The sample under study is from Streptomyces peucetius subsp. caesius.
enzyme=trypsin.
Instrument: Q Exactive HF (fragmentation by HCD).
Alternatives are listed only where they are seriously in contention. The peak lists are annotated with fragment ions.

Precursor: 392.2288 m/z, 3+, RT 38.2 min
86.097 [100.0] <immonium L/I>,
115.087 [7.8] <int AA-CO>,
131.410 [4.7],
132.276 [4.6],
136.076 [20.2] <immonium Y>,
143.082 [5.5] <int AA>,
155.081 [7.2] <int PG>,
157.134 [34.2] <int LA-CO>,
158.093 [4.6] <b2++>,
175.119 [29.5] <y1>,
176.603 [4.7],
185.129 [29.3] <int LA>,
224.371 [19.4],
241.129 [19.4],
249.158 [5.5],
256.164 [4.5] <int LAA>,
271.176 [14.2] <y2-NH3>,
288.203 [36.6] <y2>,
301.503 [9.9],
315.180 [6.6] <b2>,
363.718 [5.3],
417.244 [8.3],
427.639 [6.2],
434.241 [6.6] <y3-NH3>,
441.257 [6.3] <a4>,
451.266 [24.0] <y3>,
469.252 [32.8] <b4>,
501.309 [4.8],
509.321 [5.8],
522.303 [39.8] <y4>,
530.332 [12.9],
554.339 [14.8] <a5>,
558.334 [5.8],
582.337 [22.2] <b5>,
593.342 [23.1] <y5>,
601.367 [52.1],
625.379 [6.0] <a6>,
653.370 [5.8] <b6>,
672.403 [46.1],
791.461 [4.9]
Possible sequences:
  [Carbamidomethyl]-TRPGLAAYLR | tentative